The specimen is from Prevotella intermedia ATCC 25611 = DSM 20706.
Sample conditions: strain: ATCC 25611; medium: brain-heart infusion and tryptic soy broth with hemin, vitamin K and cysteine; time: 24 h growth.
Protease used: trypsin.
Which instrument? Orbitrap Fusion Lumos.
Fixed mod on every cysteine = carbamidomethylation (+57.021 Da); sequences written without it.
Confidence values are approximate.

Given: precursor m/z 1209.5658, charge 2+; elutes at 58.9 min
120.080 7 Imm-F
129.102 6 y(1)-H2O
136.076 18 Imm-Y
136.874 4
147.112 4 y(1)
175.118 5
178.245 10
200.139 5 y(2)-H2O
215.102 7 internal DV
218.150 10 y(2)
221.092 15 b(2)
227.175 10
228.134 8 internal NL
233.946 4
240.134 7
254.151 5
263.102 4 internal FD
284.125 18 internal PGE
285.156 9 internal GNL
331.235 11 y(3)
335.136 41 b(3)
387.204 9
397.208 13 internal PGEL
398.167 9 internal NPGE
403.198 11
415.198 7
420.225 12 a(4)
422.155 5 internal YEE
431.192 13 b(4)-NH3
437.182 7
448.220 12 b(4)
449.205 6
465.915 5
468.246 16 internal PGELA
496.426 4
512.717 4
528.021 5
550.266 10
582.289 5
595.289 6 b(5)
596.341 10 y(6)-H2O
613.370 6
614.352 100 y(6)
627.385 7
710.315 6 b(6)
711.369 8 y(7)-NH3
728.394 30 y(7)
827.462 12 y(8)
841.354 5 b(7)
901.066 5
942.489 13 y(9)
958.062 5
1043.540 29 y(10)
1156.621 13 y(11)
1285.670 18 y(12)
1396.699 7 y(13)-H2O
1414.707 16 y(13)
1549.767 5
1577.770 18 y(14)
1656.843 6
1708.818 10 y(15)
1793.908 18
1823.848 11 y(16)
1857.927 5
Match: YGNLFDMYEEITDVNPGELAK (almost certain, 99%)
Modified residues: none | Elemental formula: C108H160N24O37S | Explained intensity: 76% | Cleavages seen: 17 of 20 | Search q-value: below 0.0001 | From protein: succinate dehydrogenase (sdhA, A0A0S3UKA6) | Position in protein: 383-403 | Species: Prevotella intermedia | Residues whose order the peaks leave open: Y1-G2, P16-E18